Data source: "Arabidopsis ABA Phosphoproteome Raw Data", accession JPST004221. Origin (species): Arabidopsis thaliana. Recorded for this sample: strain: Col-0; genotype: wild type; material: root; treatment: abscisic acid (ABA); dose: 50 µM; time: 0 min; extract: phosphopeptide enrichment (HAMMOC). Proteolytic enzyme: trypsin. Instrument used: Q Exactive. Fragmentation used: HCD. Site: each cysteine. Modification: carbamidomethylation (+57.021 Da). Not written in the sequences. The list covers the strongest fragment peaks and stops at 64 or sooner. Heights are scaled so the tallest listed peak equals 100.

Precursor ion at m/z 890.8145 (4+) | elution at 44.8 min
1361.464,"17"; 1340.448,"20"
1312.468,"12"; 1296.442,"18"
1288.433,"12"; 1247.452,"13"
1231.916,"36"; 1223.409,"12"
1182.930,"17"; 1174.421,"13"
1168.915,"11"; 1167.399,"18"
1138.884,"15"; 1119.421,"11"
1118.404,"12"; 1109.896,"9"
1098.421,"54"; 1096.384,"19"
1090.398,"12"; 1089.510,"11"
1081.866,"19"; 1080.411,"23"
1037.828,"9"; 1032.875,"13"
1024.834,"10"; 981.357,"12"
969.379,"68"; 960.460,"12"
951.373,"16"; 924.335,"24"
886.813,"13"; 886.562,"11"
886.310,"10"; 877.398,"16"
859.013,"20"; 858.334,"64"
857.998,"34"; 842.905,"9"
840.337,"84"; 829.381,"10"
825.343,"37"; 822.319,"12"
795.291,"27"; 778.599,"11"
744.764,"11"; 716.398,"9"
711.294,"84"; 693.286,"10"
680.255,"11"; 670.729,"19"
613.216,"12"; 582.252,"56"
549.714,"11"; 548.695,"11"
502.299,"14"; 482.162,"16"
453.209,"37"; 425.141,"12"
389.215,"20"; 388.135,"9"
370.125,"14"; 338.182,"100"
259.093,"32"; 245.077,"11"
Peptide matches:
  GDDHGPTDEGDEDFQS[+79.9663]HQDNGEEEEEEDYR, 99%
Modifications: phosphorylation on S16; Formula: C138H191N40O70P; Calculated mass: 3559.2353 Da; Error: -1.8 ppm; Bond coverage: 18 of 29; Observed mass: 3559.229 Da
Explained peaks: 338.182 (y2), 453.209 (y3), 582.252 (y4), 711.294 (y5), 840.337 (y6), 969.379 (y7), 1098.421 (y8), 549.714 (y8^2+), 425.141 (b4), 482.162 (b5), 795.291 (b8), 924.335 (b9), 981.357 (b10), 1096.384 (b11), 548.695 (b11^2+), 613.216 (b12^2+), 1340.448 (b13), 670.729 (b13^2+), 1081.866 (b19^2+), 1138.884 (b20^2+), 1167.399 (b21^2+), 778.599 (b21^3+), 1231.916 (b22^2+), 1296.442 (b23^2+), 693.286 (y5-H2O), 822.319 (y6-H2O), 951.373 (y7-H2O), 1080.411 (y8-H2O), 1119.421 (y18-H3PO4^2+), 1032.875 (b19-H3PO4^2+), 1118.404 (b21-H3PO4^2+), 1182.930 (b22-H3PO4^2+), 1223.409 (b22-NH3^2+), 1247.452 (b23-H3PO4^2+), 886.310 (parent-H2O^4+), 886.562 (parent-NH3^4+), 245.077 (internal DE), 259.093 (internal EE), 370.125 (internal EEE-H2O), 388.135 (internal EEE), 886.813 (parent-NH3^4+ M+1)